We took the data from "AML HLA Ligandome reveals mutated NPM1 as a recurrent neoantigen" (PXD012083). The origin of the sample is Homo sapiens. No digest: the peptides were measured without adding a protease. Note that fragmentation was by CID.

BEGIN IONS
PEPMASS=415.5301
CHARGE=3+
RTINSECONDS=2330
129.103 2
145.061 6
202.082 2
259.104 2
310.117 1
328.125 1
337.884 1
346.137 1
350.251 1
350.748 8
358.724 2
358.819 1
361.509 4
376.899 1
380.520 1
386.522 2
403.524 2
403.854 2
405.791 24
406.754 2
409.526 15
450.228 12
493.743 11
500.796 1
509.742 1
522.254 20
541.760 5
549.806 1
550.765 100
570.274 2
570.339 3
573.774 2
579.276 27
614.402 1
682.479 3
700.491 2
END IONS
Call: SGGGSGGYGSRRF, high, 90%
Modified residues: none; Chemical formula: C51H77N19O18; Monoisotopic mass: 1243.5694 Da; Share of listed intensity explained: 75%; Cleavages seen: 5 of 12; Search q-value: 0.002; Protein match: Heterogeneous nuclear ribonucleoprotein A3 (HNRNPA3, P51991); Position in protein: 366-378; Organism: Homo sapiens; Observed mass: 1243.568 Da; Residues the ladder does not order: G6-F13
Ion assignments: 450.228 (y8++); 493.743 (y9++); 522.254 (y10++); 550.765 (y11++); 579.276 (y12++); 386.522 (y12+++); 145.061 (b2); 202.082 (b3); 259.104 (b4); 346.137 (b5); 541.760 (y11-H2O++); 570.274 (y12-H2O++); 328.125 (b5-H2O); 409.526 (parent-H2O+++)